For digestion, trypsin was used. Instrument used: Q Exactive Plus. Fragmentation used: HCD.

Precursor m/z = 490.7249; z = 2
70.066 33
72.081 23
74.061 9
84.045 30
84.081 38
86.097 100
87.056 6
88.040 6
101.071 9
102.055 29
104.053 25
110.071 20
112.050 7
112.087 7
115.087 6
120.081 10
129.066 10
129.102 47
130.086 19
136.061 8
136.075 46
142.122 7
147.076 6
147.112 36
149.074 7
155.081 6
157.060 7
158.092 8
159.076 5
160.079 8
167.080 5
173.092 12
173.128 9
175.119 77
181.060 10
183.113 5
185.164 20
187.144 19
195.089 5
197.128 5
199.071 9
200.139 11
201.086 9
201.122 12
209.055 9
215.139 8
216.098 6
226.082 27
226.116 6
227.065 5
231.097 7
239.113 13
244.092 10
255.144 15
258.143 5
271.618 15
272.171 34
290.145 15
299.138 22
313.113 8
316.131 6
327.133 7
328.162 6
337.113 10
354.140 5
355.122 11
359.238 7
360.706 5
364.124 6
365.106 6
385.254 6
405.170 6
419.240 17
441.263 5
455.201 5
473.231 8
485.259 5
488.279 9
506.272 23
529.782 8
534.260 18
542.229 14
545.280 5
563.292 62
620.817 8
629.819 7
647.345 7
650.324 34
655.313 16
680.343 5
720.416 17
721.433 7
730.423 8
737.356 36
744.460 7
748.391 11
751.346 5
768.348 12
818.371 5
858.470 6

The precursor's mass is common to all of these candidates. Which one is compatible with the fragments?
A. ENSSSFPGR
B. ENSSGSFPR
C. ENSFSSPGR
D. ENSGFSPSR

Option B.

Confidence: confident, 99%
Fragment matches:
m/z 175.119: y1
m/z 563.292: y5
m/z 737.356: y7
m/z 650.324: y6
m/z 272.171: y2
m/z 70.066: Imm-P
m/z 84.045: Imm-E-H2O
m/z 102.055: a1
m/z 226.082: b2-H2O
m/z 506.272: y4
m/z 419.240: y3
m/z 255.144: y2-NH3
m/z 244.092: b2
m/z 120.081: Imm-F
m/z 313.113: b3-H2O
m/z 158.092: y1-NH3
m/z 112.087: Imm-R-NH3
m/z 87.056: Imm-N
m/z 216.098: a2
m/z 227.065: b2-NH3
m/z 545.280: y5-H2O